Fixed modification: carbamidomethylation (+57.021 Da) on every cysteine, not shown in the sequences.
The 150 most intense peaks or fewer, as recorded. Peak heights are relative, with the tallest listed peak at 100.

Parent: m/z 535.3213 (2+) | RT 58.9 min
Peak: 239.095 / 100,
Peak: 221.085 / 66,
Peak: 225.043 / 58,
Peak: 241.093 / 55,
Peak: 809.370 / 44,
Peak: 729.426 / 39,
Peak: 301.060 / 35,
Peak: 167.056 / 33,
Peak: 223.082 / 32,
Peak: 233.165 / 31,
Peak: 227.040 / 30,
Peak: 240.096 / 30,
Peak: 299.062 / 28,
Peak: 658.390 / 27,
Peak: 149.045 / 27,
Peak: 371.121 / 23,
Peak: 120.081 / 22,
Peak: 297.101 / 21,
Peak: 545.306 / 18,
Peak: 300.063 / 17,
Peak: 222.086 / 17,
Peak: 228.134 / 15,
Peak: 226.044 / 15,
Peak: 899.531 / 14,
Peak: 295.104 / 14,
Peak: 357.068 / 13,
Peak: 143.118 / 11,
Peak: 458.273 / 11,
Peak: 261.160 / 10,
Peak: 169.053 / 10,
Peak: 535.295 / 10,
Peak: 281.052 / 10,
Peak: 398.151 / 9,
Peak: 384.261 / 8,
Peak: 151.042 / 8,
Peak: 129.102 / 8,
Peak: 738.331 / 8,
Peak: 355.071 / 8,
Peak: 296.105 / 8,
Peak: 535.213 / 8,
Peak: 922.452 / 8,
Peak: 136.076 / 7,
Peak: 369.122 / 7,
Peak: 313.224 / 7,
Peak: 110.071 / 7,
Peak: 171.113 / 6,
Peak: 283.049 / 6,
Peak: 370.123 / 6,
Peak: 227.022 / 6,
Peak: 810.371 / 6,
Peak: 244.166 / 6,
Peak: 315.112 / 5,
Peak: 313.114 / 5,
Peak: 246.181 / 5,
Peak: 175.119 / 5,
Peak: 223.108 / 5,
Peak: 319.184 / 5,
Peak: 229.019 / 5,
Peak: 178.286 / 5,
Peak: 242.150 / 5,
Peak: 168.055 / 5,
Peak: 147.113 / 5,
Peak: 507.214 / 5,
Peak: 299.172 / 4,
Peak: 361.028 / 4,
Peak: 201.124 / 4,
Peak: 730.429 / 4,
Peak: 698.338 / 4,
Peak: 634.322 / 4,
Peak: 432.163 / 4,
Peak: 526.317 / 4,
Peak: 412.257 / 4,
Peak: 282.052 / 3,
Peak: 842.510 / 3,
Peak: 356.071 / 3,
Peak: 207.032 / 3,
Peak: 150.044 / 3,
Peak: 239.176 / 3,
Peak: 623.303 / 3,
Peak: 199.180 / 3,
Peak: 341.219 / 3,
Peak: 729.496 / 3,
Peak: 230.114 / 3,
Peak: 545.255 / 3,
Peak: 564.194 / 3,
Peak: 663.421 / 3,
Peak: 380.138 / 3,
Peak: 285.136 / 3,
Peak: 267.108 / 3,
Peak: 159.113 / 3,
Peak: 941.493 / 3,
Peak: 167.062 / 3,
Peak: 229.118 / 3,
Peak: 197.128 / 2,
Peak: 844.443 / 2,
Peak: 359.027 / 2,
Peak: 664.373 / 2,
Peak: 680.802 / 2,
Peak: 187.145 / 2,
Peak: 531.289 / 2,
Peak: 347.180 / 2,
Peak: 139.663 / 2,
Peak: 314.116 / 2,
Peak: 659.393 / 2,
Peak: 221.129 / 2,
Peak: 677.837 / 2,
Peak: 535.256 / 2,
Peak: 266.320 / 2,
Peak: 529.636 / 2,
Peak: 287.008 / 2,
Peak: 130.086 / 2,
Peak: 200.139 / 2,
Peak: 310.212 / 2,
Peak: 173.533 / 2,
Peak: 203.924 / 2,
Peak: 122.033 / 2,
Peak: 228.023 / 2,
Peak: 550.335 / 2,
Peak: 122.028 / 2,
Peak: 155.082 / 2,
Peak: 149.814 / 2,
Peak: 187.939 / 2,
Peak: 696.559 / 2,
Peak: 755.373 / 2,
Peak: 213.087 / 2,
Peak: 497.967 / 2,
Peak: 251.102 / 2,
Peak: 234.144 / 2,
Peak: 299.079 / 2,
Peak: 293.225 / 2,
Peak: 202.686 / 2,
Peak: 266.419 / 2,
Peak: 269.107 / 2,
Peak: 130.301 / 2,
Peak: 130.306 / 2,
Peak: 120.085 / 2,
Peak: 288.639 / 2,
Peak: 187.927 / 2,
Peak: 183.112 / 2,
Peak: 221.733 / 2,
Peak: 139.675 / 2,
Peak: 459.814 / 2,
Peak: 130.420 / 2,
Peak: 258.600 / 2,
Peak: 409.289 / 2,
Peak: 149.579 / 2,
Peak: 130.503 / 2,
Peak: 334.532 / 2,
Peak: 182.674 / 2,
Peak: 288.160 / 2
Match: GLGLALSPVSR
Estimated confidence: 90%
Mods: none
Theoretical neutral mass: 1068.6291 Da
Mass error: -1.0 ppm
Share of listed intensity explained: 14%
Cleavages seen: 7 of 10
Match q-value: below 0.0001
Ion assignments: 143.118 is a2 | 171.113 is b2 | 175.119 is y1 | 200.139 is a3 | 228.134 is b3 | 313.224 is a4 | 341.219 is b4 | 384.261 is a5 | 412.257 is b5 | 458.273 is y4 | 526.317 is parent-H2O++ | 545.306 is y5 | 658.390 is y6 | 659.393 is y6 isotope | 729.426 is y7 | 730.429 is y7 isotope | 842.510 is y8 | 899.531 is y9

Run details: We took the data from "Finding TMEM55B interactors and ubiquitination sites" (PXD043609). Species of origin: Homo sapiens. The sample: strain: U2OS; material: cells; genotype: overexpression of TMEM55B-GFP; extract: GFP immunoprecipitation, gel bands. Proteins were subjected to digestion with trypsin. Acquisition details: instrument Orbitrap Fusion Lumos, fragmentation HCD.